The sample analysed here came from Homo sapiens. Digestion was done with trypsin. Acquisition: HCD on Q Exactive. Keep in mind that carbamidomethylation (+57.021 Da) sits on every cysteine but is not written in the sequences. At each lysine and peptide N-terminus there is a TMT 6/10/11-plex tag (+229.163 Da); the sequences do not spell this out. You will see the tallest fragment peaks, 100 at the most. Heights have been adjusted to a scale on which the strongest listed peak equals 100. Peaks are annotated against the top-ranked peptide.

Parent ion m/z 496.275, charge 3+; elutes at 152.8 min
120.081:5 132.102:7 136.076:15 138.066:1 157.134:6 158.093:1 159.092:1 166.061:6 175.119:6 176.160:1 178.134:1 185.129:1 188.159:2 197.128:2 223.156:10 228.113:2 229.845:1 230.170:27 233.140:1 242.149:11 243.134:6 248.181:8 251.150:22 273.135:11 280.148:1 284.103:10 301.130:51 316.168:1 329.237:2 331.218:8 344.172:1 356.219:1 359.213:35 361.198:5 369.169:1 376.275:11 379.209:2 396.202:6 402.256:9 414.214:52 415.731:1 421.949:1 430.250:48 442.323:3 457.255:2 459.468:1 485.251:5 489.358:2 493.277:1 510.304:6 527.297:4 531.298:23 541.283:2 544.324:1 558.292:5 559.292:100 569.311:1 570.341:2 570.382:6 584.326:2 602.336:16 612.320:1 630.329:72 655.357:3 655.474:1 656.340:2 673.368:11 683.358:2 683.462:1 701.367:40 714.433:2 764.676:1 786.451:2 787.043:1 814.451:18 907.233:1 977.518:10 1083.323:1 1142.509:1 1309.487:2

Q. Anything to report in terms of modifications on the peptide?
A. No, none.

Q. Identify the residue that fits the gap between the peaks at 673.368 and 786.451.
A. The gap amounts to 113.083; the matching residue is leucine or isoleucine (L/I) at residue mass 113.084.

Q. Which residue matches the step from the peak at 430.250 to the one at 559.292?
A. The interval measures 129.042 and matches glutamate (E), residue mass 129.043.

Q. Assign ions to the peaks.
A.
m/z 132.10: y1
m/z 136.08: imm Y
m/z 157.13: internal AI-CO
m/z 185.13: internal AI
m/z 223.16: internal HL-CO
m/z 230.17: tag ion
m/z 242.15: y2-H2O
m/z 243.13: y2-NH3
m/z 251.15: internal HL
m/z 273.14: internal YH-CO
m/z 301.13: internal YH
m/z 331.22: a1
m/z 356.22: y3-NH3
m/z 359.21: b1
m/z 379.21: internal HLQ
m/z 402.26: a2
m/z 414.21: internal IYH
m/z 430.25: b2
m/z 485.25: internal AIYH
m/z 493.28: y4-NH3
m/z 510.30: y4
m/z 527.30: internal IYHL
m/z 531.30: a3
m/z 541.28: b3-H2O
m/z 559.29: b3
m/z 602.34: a4
m/z 612.32: b4-H2O
m/z 630.33: b4
m/z 656.34: y5-NH3
m/z 673.37: y5
m/z 683.36: b5-H2O
m/z 701.37: b5
m/z 786.45: y6
m/z 814.45: b6
m/z 977.52: b7

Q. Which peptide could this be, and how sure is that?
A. EAEAAIYHLQL (99%)